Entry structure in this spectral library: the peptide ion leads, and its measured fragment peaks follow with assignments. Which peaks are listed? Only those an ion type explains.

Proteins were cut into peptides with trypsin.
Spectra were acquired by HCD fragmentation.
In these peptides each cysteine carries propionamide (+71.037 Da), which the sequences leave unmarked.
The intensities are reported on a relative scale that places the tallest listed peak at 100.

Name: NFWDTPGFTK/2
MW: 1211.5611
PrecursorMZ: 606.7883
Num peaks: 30
84.081 7 K-NH3 immonium
87.056 5 a1
88.040 14 D immonium
120.081 69 F immonium
129.102 10 y1-H2O
130.086 4 y1-NH3
147.112 6 y1
155.081 3 internal PG
159.091 34 W immonium
230.150 3 y2-H2O
234.123 100 a2
245.091 5 b2-NH3
248.161 11 y2
262.118 19 b2
302.113 3 internal WD
302.149 4 internal PGF
306.159 3 internal FW-CO
334.154 3 internal FW
395.228 5 y3
448.196 10 b3
452.249 4 y4
531.294 4 y5-H2O
549.302 49 y5
632.340 3 y6-H2O
650.349 23 y6
747.364 5 y7-H2O
765.377 26 y7
933.440 4 y8-H2O
934.440 4 y8-H2O 13C
951.456 30 y8
Match probability: 0.99

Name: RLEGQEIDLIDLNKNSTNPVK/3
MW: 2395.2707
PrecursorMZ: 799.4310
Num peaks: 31
169.133 12 internal PV-CO
197.129 13 internal PV
201.123 17 internal ID-CO
229.117 24 internal ID
246.180 9 y2
343.234 35 y3
399.232 14 b3
471.236 20 b8(2+)
557.813 10 y10(2+)
584.316 28 b5
645.353 12 y6
713.356 43 b6
759.399 37 y7
793.757 12 precursor-NH3(3+)
826.443 19 b7
887.497 24 y8
924.440 9 b8-NH3
941.467 100 b8
1001.534 37 y9
1019.013 11 b18-NH3(2+)
1027.534 21 b18(2+)
1054.553 64 b9
1114.600 16 y10
1167.640 25 b10
1212.612 10 y11-NH3
1229.647 43 y11
1265.630 8 b11-NH3
1282.666 52 b11
1342.707 10 y12
1395.739 12 b12
1509.789 11 b13
Match probability: 0.99

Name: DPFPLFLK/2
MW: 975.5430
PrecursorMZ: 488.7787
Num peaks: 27
70.066 51 P immonium
84.081 8 K-NH3 immonium
86.097 28 L/I immonium
88.040 4 a1
120.081 100 F immonium
129.102 11 y1-H2O
130.086 9 y1-NH3
147.113 16 y1
183.148 6 internal PL-CO
185.092 50 a2
195.076 3 b2-H2O
211.144 17 internal PL
213.087 40 b2
217.133 21 internal PF-CO
233.165 3 internal LF-CO
242.186 3 y2-H2O
245.128 11 internal PF
260.196 10 y2
261.159 4 internal LF
342.144 3 b3-H2O
358.212 30 internal FPL
360.155 9 b3
407.264 16 y3
505.282 3 internal FPLF
520.348 9 y4
617.401 65 y5
764.469 15 y6
Match probability: 0.99